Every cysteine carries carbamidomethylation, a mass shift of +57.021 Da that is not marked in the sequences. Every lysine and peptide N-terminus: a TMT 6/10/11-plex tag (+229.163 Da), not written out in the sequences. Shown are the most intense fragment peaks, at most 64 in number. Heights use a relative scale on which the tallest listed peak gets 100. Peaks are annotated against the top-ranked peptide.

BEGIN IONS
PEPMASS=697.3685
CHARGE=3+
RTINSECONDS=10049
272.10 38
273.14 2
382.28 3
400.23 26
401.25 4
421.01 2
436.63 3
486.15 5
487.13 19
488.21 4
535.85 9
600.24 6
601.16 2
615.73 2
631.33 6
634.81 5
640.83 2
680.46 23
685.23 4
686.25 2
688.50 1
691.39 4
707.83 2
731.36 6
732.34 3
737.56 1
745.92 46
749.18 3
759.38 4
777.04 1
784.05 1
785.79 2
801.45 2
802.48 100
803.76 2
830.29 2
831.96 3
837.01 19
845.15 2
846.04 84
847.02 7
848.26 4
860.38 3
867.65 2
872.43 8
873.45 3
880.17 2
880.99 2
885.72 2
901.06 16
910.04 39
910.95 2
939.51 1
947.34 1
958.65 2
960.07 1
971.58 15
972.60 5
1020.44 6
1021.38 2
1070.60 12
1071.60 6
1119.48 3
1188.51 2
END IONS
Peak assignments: 272.10: y2, 400.23: y3, 487.13: y4, 600.24: y5, 731.36: y6, 860.38: y7, 1020.44: y8, 1119.48: y9, 631.33: b4, 759.38: b5, 872.43: b6, 971.58: b7, 1070.60: b8, 535.85: b8++, 615.73: b9++, 680.46: b10++, 745.92: b11++, 802.48: b12++, 846.04: b13++, 910.04: b14++, 382.28: y3-H2O, 837.01: b13-H2O++, 901.06: b14-H2O++, 401.25: y3 13C, 488.21: y4 13C, 601.16: y5 13C, 732.34: y6 13C, 873.45: b6 13C, 972.60: b7 13C, 1021.38: y8 13C, 1071.60: b8 13C
Assignment: SNTVQIVVCEMLSQPR [0.99]
Molecular formula: C85[13C]4H153N24[15N]O28S2
Calculated monoisotopic mass: 2089.0863 Da
Mass error: -1.3 ppm
Matched intensity: 86%
Backbone bonds with an ion: 11 of 15
Source protein: Platelet endothelial cell adhesion molecule (PECAM1, P16284)
Position in protein: 397-412
Neutral mass: 2089.084 Da
Order not shown by the fragments: S1-V4, P15-R16

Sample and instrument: This one is from Homo sapiens. Proteins were cut into peptides with trypsin. Fragmentation was carried out by CID, with Orbitrap Fusion as the instrument. Low-resolution MS/MS; allow 0.5 m/z on fragment masses.